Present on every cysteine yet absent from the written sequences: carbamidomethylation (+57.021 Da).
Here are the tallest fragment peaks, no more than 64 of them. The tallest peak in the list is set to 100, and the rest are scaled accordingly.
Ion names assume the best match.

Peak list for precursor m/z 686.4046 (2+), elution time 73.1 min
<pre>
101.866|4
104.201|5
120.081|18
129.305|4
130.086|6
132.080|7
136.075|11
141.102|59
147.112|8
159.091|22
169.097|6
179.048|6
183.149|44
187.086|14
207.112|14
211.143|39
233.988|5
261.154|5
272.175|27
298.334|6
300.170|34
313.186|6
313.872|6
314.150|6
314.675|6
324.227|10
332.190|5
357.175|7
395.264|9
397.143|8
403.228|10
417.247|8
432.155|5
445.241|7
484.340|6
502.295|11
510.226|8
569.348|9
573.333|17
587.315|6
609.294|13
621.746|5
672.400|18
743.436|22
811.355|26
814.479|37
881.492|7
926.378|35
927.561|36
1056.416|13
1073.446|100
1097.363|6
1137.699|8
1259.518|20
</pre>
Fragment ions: 814.479: y9; 927.561: y10; 743.436: y8; 672.400: y7; 120.081: imm. F; 573.333: y6; 207.112: a2; 502.295: y5; 324.227: int. PLL; 403.228: y4; 569.348: y12²⁺; 395.264: int. PLLA; 417.247: a4; 147.112: y1; 1137.699: y12; 445.241: b4; 314.150: b3-H2O; 130.086: y1-NH3; 313.186: int. AAVA; 332.190: y3; 261.154: y2
ID: FSPLLAAVAVAANK, probability 99%
Chemical formula: C64H106N16O17 | Matched intensity: 32% | Protein match: Xanthine dehydrogenase/oxidase-like (LOC116292241, A0A6P8HRR6) | Position in protein: 762-775 | Measured neutral mass: 1370.795 Da

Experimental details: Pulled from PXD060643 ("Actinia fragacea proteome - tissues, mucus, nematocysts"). The sample was prepared from Actinia fragacea. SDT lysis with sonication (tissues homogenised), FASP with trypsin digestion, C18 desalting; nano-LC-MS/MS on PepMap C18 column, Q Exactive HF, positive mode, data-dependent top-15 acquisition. Conditions of this sample: material: nematocysts; extract: SDT buffer protein extract, trypsin digest. The peptides come from proteins digested with trypsin. The spectra were recorded on Q Exactive HF.